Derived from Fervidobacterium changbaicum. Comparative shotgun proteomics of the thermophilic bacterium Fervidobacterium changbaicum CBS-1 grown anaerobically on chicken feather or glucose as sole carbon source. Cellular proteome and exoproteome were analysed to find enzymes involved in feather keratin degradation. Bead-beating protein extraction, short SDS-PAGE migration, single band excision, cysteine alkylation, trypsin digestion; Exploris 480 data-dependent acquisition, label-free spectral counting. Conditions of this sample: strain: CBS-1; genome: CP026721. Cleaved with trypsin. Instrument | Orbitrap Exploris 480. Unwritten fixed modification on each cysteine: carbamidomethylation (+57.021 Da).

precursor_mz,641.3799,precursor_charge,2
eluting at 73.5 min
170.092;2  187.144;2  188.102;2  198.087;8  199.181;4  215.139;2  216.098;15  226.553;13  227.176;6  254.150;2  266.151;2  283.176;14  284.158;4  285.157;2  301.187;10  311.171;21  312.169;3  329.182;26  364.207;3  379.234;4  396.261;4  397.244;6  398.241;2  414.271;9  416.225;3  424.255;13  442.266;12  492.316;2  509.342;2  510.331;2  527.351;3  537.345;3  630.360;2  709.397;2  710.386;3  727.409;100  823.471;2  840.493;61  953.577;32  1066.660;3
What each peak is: 416.225 (y4); 630.360 (y6); 727.409 (y7); 364.207 (y7++); 840.493 (y8); 1066.660 (y10); 216.098 (b3); 329.182 (b4); 442.266 (b5); 312.169 (y3-NH3); 709.397 (y7-H2O); 710.386 (y7-NH3); 823.471 (y8-NH3); 198.087 (b3-H2O); 311.171 (b4-H2O); 424.255 (b5-H2O); 537.345 (b6-H2O); 188.102 (a3); 301.187 (a4); 414.271 (a5); 187.144 (internal TL-CO); 199.181 (internal LI-CO); 215.139 (internal TL); 227.176 (internal LI)
Sequence: GGTLILPTLSGPR (prob. 0.50); or GGTLIIPTLSGPR (prob. 0.50)
These differ only by I and L, which have the same mass.